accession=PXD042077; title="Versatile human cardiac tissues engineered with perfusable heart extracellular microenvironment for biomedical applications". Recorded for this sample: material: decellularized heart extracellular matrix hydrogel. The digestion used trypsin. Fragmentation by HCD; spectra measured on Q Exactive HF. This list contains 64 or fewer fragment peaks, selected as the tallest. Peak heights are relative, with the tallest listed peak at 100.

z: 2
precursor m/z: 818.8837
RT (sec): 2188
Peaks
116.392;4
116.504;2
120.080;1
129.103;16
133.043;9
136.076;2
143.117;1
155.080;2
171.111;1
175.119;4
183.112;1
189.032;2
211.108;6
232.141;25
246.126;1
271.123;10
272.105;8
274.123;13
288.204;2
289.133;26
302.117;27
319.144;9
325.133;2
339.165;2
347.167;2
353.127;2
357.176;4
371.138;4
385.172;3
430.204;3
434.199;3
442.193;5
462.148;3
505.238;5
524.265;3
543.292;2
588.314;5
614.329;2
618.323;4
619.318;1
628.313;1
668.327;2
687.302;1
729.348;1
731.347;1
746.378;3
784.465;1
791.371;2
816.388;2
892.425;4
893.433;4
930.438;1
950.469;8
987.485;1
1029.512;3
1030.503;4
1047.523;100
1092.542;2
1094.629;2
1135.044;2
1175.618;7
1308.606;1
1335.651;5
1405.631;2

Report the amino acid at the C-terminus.
R, that is, arginine.

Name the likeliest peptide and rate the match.
(+27.99)-C(+57.02)IC(+57.02)KPGFQLASDGR
Posterior probability: 90%

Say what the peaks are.
120.08 is immonium F, 133.04 is immonium C(cam), 155.08 is internal PG, 175.12 is y1, 189.03 is b1, 232.14 is y2, 274.12 is a2, 289.13 is internal C(+57.02)K, 302.12 is b2, 347.17 is y3, 434.20 is y4, 462.15 is b3, 505.24 is y5, 524.27 is y10^2, 543.29 is internal PGFQL, 588.31 is y11^2, 614.33 is internal PGFQLA, 618.32 is y6, 668.33 is y12^2, 687.30 is b5, 729.35 is y7-NH3, 746.38 is y7, 950.47 is y9, 1029.51 is y10-H2O, 1030.50 is y10-NH3, 1047.52 is y10, 1175.62 is y11, 1335.65 is y12, 1405.63 is b12

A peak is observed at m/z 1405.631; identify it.
The signal at m/z 1405.631 corresponds to b12, namely the first 12 residues (CICKPGFQLASD), charge 1+.

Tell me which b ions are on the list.
b1, b2, b3, b5 and b12.

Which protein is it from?
Fibrillin-1 (FBN1, Q9TV36), residues 596 to 609; it is shared, with other genes numbering 8.

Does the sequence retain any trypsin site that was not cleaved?
No site was missed.